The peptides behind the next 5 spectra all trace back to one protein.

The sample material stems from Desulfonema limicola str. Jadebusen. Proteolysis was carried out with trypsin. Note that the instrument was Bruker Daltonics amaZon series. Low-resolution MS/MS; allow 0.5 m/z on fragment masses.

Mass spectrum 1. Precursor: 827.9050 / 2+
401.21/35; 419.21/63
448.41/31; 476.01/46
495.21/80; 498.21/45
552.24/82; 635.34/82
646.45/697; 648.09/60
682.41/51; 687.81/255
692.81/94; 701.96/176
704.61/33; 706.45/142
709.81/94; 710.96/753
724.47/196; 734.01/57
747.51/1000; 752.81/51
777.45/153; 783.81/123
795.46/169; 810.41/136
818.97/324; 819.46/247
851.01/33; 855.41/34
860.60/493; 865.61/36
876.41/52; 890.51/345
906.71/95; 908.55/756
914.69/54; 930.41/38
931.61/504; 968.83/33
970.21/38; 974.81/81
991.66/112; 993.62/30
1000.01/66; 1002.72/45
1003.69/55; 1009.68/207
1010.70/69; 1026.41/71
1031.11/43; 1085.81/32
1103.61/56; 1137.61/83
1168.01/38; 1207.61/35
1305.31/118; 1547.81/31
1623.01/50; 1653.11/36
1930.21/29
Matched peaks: 448.41 is y3+, 646.45 is y5+, 747.51 is y6+, 860.60 is y7+, 931.61 is y8+, 1002.72 is y9+, 1103.61 is y10+, 710.96 is y13++, 495.21 is b4+, 552.24 is b5+, 724.47 is b7+, 795.46 is b8+, 908.55 is b9+, 1009.68 is b10+, 1207.61 is b12+, 914.69 is y8-NH3+, 1085.81 is y10-H2O+, 701.96 is y13-H2O++, 635.34 is b6-H2O+, 706.45 is b7-H2O+, 777.45 is b8-H2O+, 890.51 is b9-H2O+, 991.66 is b10-H2O+, 818.97 is parent-H2O++, 1010.70 is b10+ 13C
Candidate: YAPYGTAAITPTC[Carbamidomethyl]LR
How sure: high, 99%

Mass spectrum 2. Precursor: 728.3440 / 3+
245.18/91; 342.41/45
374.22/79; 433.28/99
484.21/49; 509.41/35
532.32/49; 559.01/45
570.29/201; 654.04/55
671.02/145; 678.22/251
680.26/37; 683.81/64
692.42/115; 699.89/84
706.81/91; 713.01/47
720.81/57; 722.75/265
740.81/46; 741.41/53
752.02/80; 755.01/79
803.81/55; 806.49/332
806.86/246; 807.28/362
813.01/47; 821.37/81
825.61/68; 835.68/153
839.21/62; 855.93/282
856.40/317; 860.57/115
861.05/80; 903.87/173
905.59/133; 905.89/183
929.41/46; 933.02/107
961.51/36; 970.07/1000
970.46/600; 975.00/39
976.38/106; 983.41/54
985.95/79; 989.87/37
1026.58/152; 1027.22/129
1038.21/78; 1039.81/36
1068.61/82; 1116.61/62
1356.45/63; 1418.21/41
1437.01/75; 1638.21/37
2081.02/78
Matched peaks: 680.26 is y5+, 484.21 is y7++, 1068.61 is y8+, 570.29 is y9++, 683.81 is y11++, 740.81 is y12++, 806.49 is y13++, 855.93 is y14++, 905.89 is y15++, 970.07 is y16++, 245.18 is b2+, 374.22 is b3+, 1026.58 is y17++ or b9-H2O+, 722.75 is parent-H2O+++
Candidate: MLEVVMDLLATMREDC[Carbamidomethyl]EK
How sure: high, 99%

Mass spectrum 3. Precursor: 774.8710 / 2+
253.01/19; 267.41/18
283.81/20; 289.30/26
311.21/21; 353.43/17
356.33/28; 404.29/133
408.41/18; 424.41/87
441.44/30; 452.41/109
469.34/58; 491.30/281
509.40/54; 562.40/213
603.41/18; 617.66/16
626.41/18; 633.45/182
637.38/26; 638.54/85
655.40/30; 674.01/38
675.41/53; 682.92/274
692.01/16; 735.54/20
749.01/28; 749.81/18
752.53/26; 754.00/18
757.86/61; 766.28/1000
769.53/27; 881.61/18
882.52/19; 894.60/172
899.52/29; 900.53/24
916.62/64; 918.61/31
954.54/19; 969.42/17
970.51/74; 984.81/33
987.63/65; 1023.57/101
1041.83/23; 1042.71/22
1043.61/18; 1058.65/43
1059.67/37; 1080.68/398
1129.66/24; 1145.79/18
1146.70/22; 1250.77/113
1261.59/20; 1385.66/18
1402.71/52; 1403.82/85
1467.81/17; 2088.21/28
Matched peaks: 289.30 is y3+, 404.29 is y4+, 491.30 is y5+, 562.40 is y6+, 633.45 is y7+, 894.60 is y9+, 1023.57 is y10+, 1080.68 is y11+, 1250.77 is y13+, 682.92 is y14++, 356.33 is b4+, 469.34 is b5+, 655.40 is b7+, 769.53 is b8+, 916.62 is b9+, 987.63 is b10+, 1058.65 is b11+, 1402.71 is b15+, 674.01 is y14-H2O++, 452.41 is b5-NH3+, 509.40 is b6-NH3+, 637.38 is b7-H2O+, 638.54 is b7-NH3+, 752.53 is b8-NH3+, 899.52 is b9-NH3+, 970.51 is b10-NH3+, 441.44 is a5+, 766.28 is parent-H2O++
Candidate: ALNGLGENFAASDAAK
How sure: high, 99%

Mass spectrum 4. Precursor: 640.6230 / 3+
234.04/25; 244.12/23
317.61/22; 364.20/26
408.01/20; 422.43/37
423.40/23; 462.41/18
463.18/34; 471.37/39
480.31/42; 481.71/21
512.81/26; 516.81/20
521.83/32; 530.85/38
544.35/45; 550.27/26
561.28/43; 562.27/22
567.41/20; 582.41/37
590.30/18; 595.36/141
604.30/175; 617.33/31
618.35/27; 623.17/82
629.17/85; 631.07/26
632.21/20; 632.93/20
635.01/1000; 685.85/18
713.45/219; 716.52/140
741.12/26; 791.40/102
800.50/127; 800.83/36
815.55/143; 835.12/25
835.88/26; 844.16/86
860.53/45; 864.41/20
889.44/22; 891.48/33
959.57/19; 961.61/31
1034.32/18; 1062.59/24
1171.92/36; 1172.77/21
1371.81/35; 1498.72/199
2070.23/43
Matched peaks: 234.04 is y2+, 422.43 is y4+, 550.27 is y5+, 713.45 is y6+, 860.53 is y7+, 961.61 is y8+, 617.33 is y17+++, 959.57 is b10+, 480.31 is b10++, 530.85 is b11++, 604.30 is b12++, 1498.72 is b14+, 800.50 is b15++, 844.16 is b16++, 471.37 is b10-H2O++, 521.83 is b11-H2O++, 595.36 is b12-H2O++, 791.40 is b15-H2O++, 835.12 is b16-H2O++, 635.01 is parent-H2O+++
Candidate: ATHEYGAGTATFYQTSSK
How sure: high, 99%

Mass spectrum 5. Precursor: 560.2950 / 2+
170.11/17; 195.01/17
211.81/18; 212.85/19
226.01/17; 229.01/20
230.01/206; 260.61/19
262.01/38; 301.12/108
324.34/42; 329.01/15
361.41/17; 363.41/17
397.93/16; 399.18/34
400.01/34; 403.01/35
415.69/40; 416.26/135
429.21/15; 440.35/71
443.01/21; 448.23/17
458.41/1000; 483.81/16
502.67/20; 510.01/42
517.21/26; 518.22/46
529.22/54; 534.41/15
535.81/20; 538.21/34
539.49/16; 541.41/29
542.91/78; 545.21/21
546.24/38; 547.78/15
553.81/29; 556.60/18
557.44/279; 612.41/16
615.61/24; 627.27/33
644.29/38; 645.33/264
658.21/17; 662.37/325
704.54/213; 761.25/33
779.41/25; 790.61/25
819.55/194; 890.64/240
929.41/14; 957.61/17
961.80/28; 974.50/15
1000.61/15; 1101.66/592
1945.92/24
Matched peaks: 361.41 is y3+, 458.41 is y4+, 557.44 is y5+, 704.54 is y6+, 819.55 is y7+, 890.64 is y8+, 230.01 is b2+, 301.12 is b3+, 416.26 is b4+, 662.37 is b6+, 440.35 is y4-H2O+, 399.18 is b4-NH3+, 545.21 is b5-H2O+, 546.24 is b5-NH3+, 644.29 is b6-H2O+, 645.33 is b6-NH3+
Candidate: DNADFVPTLK
How sure: high, 99%

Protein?
AprA (aprA, A6YCU1).

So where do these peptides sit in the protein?
ALNGLGENFAASDAAK (295-310), YAPYGTAAITPTCLR (316-330), DNADFVPTLK (485-494), ATHEYGAGTATFYQTSSK (540-557), MLEVVMDLLATMREDCEK (558-575).

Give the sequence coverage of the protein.
The covered part amounts to 77 of 609 residues (13%).